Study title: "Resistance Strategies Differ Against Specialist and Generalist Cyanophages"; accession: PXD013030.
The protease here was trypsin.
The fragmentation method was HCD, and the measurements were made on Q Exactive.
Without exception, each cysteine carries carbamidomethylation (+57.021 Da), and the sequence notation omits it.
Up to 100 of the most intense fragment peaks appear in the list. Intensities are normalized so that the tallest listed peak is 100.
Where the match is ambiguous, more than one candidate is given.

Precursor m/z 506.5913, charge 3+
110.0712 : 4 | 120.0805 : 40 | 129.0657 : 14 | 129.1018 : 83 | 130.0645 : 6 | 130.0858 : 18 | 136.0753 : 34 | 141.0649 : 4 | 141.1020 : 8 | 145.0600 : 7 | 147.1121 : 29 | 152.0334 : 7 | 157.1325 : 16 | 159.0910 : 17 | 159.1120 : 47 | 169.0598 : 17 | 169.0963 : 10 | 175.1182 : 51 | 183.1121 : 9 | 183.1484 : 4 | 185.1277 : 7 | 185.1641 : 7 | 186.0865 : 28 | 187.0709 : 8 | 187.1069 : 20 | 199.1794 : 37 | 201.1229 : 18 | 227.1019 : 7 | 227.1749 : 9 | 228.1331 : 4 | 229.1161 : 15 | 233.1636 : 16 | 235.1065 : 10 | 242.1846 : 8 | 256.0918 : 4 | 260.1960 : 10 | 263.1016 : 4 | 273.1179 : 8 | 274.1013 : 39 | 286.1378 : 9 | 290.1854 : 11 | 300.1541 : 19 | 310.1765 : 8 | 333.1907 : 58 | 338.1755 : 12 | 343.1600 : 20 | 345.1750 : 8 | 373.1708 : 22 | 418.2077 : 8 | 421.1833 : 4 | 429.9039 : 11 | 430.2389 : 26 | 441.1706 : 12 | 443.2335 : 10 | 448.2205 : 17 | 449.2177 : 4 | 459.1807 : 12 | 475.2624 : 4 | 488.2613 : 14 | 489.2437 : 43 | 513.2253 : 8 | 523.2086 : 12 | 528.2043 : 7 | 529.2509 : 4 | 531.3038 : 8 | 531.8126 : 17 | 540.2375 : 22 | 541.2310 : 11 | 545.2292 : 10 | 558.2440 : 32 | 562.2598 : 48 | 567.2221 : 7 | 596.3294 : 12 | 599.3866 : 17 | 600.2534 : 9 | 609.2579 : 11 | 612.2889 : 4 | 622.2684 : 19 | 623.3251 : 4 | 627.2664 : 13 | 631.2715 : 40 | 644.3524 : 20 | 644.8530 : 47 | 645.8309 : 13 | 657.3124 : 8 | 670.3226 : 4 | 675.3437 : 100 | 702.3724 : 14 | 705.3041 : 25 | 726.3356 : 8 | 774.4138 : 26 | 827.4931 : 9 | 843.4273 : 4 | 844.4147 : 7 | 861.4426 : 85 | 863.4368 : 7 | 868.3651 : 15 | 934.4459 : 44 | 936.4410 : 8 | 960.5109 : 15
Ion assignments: 129.1018 y1-H2O, 130.0858 y1-NH3, 147.1121 y1, 159.0910 immonium W, 169.0598 b2-NH3, 186.0865 b2, 256.0918 b3-NH3, 273.1179 b3, 274.1013 internal-SGE, 286.1378 internal-GEV, 333.1907 y2, 338.1755 y5^2, 343.1600 internal-LND, 373.1708 internal-SGEV, 441.1706 b5-H2O, 448.2205 y3, 459.1807 b5, 540.2375 b6-H2O, 545.2292 y4-NH3, 558.2440 b6, 562.2598 y4, 623.3251 y11^2, 657.3124 b7, 675.3437 y5, 726.3356 b8-H2O, 774.4138 y6, 844.4147 y7-NH3, 861.4426 y7, 960.5109 y8
Peptide matches: {"GQSGEVVSVLNDWK": "99%"}
Mods: none; Elemental formula: C66H104N18O23; Theoretical neutral mass: 1516.7522 Da; Share of listed intensity explained: 43%; Bonds covered: 11 of 13; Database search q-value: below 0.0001; Order taken from the database: G1-Q2, G4-E5